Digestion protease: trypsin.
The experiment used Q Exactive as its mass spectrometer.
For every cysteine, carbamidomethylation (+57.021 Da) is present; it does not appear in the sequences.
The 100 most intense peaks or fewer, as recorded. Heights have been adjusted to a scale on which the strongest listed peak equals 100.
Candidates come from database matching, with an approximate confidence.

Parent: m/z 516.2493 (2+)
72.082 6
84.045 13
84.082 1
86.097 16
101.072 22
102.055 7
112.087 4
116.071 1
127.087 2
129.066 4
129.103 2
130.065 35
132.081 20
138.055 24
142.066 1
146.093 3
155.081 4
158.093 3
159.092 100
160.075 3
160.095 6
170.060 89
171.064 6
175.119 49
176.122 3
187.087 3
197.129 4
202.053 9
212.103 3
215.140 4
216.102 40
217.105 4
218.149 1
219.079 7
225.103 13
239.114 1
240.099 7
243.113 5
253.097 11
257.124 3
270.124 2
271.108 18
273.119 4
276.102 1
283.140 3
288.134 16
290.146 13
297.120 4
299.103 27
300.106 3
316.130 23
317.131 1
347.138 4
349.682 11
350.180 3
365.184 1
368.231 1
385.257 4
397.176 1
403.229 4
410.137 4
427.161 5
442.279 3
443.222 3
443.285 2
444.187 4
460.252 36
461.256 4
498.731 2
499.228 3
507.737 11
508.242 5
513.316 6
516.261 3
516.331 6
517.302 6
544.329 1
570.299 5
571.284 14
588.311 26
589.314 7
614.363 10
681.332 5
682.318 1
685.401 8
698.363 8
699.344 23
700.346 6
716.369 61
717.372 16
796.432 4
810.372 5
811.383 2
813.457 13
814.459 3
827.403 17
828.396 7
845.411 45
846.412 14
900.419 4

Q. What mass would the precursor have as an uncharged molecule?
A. With 1.00728 as the proton mass, (m/z − 1.00728) × 2 = 1030.484 Da.

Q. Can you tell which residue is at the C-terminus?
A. Arginine (R).

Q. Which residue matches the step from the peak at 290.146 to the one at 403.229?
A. They sit 113.083 apart, and that matches leucine or isoleucine (L/I) (residue mass 113.084).

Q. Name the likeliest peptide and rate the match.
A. WEQQGLDR [99%]

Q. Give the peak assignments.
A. 175.119 = y1 | 290.146 = y2 | 403.229 = y3 | 460.252 = y4 | 588.311 = y5 | 716.369 = y6 | 845.411 = y7 | 316.130 = b2 | 444.187 = b3 | 158.093 = y1-NH3 | 273.119 = y2-NH3 | 443.222 = y4-NH3 | 570.299 = y5-H2O | 571.284 = y5-NH3 | 698.363 = y6-H2O | 699.344 = y6-NH3 | 349.682 = y6-H2O²⁺ | 827.403 = y7-H2O | 427.161 = b3-NH3 | 288.134 = a2 | 507.737 = parent-NH3²⁺ | 257.124 = internal-QQ | 84.045 = immonium E-H2O | 86.097 = immonium L/I | 101.072 = immonium Q | 102.055 = immonium E | 112.087 = immonium R-NH3 | 159.092 = immonium W | 160.095 = immonium W+i | 176.122 = y1+i | 317.131 = b2+i | 461.256 = y4+i | 508.242 = parent-NH3²⁺+i | 589.314 = y5+i | 700.346 = y6-NH3+i | 717.372 = y6+i | 846.412 = y7+i
Probably mixed in: AM(ox)QATGAPIR, 2+, precursor 516.27. Ions: 219.079 = b2 | 347.138 = b3 | 385.257 = y3 | 513.316 = y5 | 614.363 = y6 | 685.401 = y7 | 813.457 = y8